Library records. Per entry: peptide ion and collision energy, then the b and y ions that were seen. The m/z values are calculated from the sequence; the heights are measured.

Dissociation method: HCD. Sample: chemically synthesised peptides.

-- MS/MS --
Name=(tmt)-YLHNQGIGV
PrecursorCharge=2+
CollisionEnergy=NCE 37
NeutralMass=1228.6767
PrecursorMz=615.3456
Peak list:
175.108 : 5 <y2>
288.192 : 1 <y3>
379.213 : 47 <b4 2+>
393.234 : 13 <b1>
443.243 : 40 <b5 2+>
471.753 : 100 <b6 2+>
506.318 : 32 <b2>
528.295 : 3 <b7 2+>
556.806 : 3 <b8 2+>
643.377 : 21 <b3>
757.419 : 9 <b4>
885.478 : 2 <b5>
942.500 : 3 <b6>

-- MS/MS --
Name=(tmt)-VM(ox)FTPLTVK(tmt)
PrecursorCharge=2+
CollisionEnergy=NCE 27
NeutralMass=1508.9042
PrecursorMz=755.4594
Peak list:
329.239 : 62 <b1>
376.276 : 75 <y1>
475.344 : 12 <y2>
476.274 : 18 <b2>
576.392 : 17 <y3>
623.342 : 15 <b3>
786.529 : 100 <y5>
887.576 : 16 <y6>
934.527 : 6 <b6>
1034.645 : 15 <y7>
1035.575 : 10 <b7>
1134.643 : 13 <b8>
1181.680 : 24 <y8>

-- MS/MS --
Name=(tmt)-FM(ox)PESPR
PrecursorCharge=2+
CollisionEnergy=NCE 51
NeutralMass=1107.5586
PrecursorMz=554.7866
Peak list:
175.119 : 66 <y1>
272.172 : 58 <y2>
359.204 : 58 <y3>
377.239 : 100 <b1>
488.246 : 4 <y4>
524.274 : 13 <b2>
585.299 : 33 <y5>

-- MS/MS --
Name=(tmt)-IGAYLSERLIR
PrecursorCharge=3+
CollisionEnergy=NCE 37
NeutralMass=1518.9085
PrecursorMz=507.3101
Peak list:
175.119 : 84 <y1>
279.198 : 27 <y4 2+>
288.203 : 9 <y2>
343.254 : 11 <b1>
343.719 : 5 <y5 2+>
387.235 : 3 <y6 2+>
400.276 : 14 <b2>
401.287 : 18 <y3>
443.777 : 4 <y7 2+>
471.313 : 89 <b3>
525.309 : 4 <y8 2+>
557.388 : 5 <y4>
560.322 : 40 <b8 2+>
560.827 : 26 <y9 2+>
589.338 : 35 <y10 2+>
616.864 : 20 <b9 2+>
634.376 : 100 <b4>
673.406 : 27 <b10 2+>
747.460 : 14 <b5>
773.463 : 5 <y6>
834.492 : 6 <b6>
886.547 : 3 <y7>
963.535 : 5 <b7>
1049.610 : 3 <y8>
1177.669 : 4 <y10>

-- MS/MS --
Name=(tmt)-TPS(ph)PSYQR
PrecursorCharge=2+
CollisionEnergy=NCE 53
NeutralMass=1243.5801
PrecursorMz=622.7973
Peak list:
175.119 : 86 <y1>
303.178 : 13 <y2>
325.666 : 2 <y5 2+>
331.218 : 100 <b1>
466.241 : 9 <y3>
553.273 : 7 <y4>
650.326 : 22 <y5>

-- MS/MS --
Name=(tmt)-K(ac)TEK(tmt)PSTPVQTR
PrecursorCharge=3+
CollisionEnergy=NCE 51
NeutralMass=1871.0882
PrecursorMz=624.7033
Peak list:
175.119 : 100 <y1>
276.167 : 18 <y2>
400.276 : 69 <b1>
404.225 : 11 <y3>
494.316 : 49 <b4 2+>
501.323 : 27 <b2>
503.294 : 4 <y4>
542.842 : 3 <b5 2+>
586.358 : 21 <b6 2+>
600.346 : 35 <y5>
621.872 : 5 <y9 2+>
630.366 : 36 <b3>
636.882 : 9 <b7 2+>
701.394 : 7 <y6>
788.426 : 5 <y7>
885.479 : 22 <y8>
987.624 : 5 <b4>

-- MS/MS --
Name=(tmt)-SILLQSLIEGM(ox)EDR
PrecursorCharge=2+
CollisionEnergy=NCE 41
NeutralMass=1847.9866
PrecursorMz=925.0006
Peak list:
175.119 : 81 <y1>
290.146 : 33 <y2>
317.202 : 100 <b1>
419.188 : 12 <y3>
430.286 : 90 <b2>
543.370 : 98 <b3>
623.245 : 3 <y5>
656.454 : 51 <b4>
784.513 : 33 <b5>
871.545 : 32 <b6>
984.629 : 12 <b7>
1097.713 : 8 <b8>
1226.756 : 4 <b9>
1283.777 : 2 <b10>

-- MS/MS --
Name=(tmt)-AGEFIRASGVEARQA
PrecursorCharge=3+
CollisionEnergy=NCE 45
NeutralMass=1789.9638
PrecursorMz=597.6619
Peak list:
120.081 : 42 <imm(F)>
218.114 : 8 <y2>
301.207 : 16 <b1>
358.229 : 14 <b2>
374.215 : 26 <y3>
445.252 : 53 <y4>
452.266 : 10 <b6 2+>
487.271 : 100 <b3>
487.785 : 3 <b7 2+>
522.781 : 2 <y10 2+>
531.301 : 20 <b8 2+>
559.811 : 29 <b9 2+>
574.294 : 25 <y5>
609.346 : 18 <b10 2+>
634.340 : 76 <b4>
652.857 : 5 <y12 2+>
673.363 : 8 <y6>
673.867 : 42 <b11 2+>
709.385 : 9 <b12 2+>
717.378 : 4 <y13 2+>
730.384 : 18 <y7>
745.889 : 4 <y14 2+>
747.424 : 15 <b5>
817.416 : 38 <y8>
888.453 : 26 <y9>
1044.554 : 2 <y10>
1118.616 : 2 <b9>

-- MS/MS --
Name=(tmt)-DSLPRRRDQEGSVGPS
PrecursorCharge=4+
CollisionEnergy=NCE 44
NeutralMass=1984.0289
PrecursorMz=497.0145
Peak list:
106.050 : 2 <y1>
203.103 : 100 <y2>
260.124 : 15 <y3>
345.197 : 57 <b1>
370.895 : 20 <b7 3+>
399.737 : 10 <b5 2+>
409.237 : 8 <b8 3+>
432.229 : 42 <b2>
451.923 : 5 <b9 3+>
477.788 : 13 <b6 2+>
494.937 : 11 <b10 3+>
513.945 : 24 <b11 3+>
542.955 : 15 <b12 3+>
545.313 : 30 <b3>
547.620 : 4 <y15 3+>
555.838 : 7 <b7 2+>
575.978 : 11 <b13 3+>
594.985 : 16 <b14 3+>
770.413 : 8 <b11 2+>

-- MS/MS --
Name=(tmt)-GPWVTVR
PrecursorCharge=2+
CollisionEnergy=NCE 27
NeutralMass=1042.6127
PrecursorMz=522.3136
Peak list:
175.119 : 100 <y1>
274.187 : 5 <y2>
287.192 : 21 <b1>
375.235 : 4 <y3>
379.221 : 3 <y6 2+>
474.303 : 4 <y4>
570.324 : 16 <b3>
669.392 : 44 <b4>
757.436 : 17 <y6>
770.440 : 37 <b5>
869.508 : 34 <b6>

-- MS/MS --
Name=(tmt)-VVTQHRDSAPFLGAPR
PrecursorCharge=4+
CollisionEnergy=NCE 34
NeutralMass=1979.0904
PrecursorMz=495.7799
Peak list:
175.119 : 8 <y1>
257.161 : 3 <y5 2+>
272.172 : 8 <y2>
329.239 : 3 <b1>
343.209 : 5 <y3>
355.872 : 1 <b7 3+>
379.221 : 5 <y7 2+>
384.882 : 5 <b8 3+>
400.230 : 81 <y4>
408.561 : 9 <b9 3+>
428.307 : 2 <b2>
440.912 : 6 <b10 3+>
475.790 : 2 <b6 2+>
489.935 : 2 <b11 3+>
513.314 : 35 <y5>
533.304 : 6 <b7 2+>
576.820 : 11 <b8 2+>
612.338 : 100 <b9 2+>
660.383 : 12 <y6>
660.865 : 11 <b10 2+>
726.379 : 1 <y13 2+>
734.399 : 48 <b11 2+>
757.436 : 2 <y7>
819.452 : 1 <b13 2+>

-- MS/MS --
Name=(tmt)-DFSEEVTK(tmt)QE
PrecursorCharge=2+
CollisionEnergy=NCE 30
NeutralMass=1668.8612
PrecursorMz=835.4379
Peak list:
148.060 : 1 <y1>
276.119 : 3 <y2>
345.197 : 87 <b1>
492.266 : 31 <b2>
579.298 : 21 <b3>
633.377 : 31 <y3>
697.882 : 83 <b8 2+>
708.340 : 32 <b4>
734.425 : 49 <y4>
761.911 : 100 <b9 2+>
833.493 : 32 <y5>
837.383 : 64 <b5>
936.451 : 37 <b6>
962.536 : 21 <y6>
1037.499 : 15 <b7>
1091.578 : 9 <y7>
1178.610 : 22 <y8>
1325.679 : 24 <y9>
1394.757 : 2 <b8>